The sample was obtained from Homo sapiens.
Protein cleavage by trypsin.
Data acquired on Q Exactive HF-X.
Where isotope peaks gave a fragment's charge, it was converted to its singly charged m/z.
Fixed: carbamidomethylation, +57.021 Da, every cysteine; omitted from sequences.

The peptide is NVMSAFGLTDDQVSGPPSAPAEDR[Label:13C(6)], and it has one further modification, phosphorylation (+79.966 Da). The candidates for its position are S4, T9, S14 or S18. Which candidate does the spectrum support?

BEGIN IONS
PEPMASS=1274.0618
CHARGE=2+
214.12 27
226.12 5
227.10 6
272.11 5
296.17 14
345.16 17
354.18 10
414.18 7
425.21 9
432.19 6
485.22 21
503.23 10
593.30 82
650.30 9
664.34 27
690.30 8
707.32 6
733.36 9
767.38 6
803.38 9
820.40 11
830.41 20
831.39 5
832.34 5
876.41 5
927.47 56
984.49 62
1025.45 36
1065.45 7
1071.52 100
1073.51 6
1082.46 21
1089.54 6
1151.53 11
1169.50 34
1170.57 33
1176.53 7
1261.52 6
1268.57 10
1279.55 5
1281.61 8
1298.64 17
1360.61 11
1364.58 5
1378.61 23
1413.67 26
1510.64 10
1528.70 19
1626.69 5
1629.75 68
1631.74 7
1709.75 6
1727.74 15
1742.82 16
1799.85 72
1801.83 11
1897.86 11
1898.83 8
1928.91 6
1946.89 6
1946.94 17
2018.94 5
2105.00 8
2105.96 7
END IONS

Site: S18. Peptide: NVMSAFGLTDDQVSGPPS[Phospho]APAEDR[Label:13C(6)]. Checked against y9 at 1025.45 and y10 at 1082.46: S18 fits, no fit for S14. When tested against y9 at 1025.45, y11 at 1169.50 and b13 at 1378.61, the placement at S18 holds and the placement at T9 does not. y9 at 1025.45, y11 at 1169.50 and b13 at 1378.61 can be matched with the modification on S18, but not with it on S4.

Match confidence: very strong, 99%
Explained peaks: 214.12 is b2 | 296.17 is y2 | 345.16 is b3 | 414.18 is b4-H2O | 425.21 is y3 | 432.19 is b4 | 485.22 is b5-H2O | 503.23 is b5 | 593.30 is y5 | 650.30 is b6 | 664.34 is y6 | 690.30 is b7-NH3 | 707.32 is b7 | 733.36 is y7-H3PO4 | 803.38 is b8-NH3 | 820.40 is b8 | 830.41 is y8-H3PO4 | 927.47 is y9-H3PO4 | 984.49 is y10-H3PO4 | 1025.45 is y9 | 1065.45 is y10-NH3 | 1071.52 is y11-H3PO4 | 1082.46 is y10 | 1169.50 is y11 | 1170.57 is y12-H3PO4 | 1268.57 is y12 | 1279.55 is b12 | 1298.64 is y13-H3PO4 | 1360.61 is b13-H2O | 1378.61 is b13 | 1413.67 is y14-H3PO4 | 1528.70 is y15-H3PO4 | 1626.69 is y15 | 1629.75 is y16-H3PO4 | 1727.74 is y16 | 1742.82 is y17-H3PO4 | 1799.85 is y18-H3PO4 | 1897.86 is y18 | 1946.94 is y19-H3PO4 | 2105.00 is y21-H3PO4